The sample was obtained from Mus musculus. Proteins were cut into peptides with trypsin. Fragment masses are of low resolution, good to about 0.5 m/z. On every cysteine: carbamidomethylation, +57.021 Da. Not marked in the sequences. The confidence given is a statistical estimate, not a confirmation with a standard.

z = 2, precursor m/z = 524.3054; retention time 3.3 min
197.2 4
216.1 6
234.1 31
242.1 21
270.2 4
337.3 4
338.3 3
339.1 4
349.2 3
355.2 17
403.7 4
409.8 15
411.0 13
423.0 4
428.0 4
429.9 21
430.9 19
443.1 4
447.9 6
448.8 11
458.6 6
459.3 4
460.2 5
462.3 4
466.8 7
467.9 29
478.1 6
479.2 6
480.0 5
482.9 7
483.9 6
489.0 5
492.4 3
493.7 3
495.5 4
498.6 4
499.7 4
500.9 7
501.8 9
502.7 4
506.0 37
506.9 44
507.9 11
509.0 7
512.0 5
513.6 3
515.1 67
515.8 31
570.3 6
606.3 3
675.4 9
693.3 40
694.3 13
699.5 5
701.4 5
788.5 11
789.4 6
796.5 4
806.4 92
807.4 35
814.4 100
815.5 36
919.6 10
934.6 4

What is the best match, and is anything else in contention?
LKISKEDSK
Estimated probability: 99%

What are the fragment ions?
b_7 814.4 | y_7 806.4 | prec-H2O²⁺ 515.1 | y_6 693.3 | b_7 iso1 815.5 | y_7 iso1 807.4 | y_2 234.1 | y_8²⁺ 467.9 | b_2 242.1 | b_3 355.2 | y_6 iso1 694.3 | y_6-H2O 675.4 | y_4 478.1 | y_2-H2O 216.1 | b_5 570.3 | b_6 699.5 | y_4-H2O 460.2 | y_7²⁺ 403.7 | b_3-H2O 337.3 | y_8 934.6 | y_5 606.3 | y_3 349.2

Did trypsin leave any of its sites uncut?
Uncut after K2 and K5; total 2.

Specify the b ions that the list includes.
b2, b3, b5, b6 and b7.

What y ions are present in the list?
y2, y3, y4, y5, y6, y7 and y8.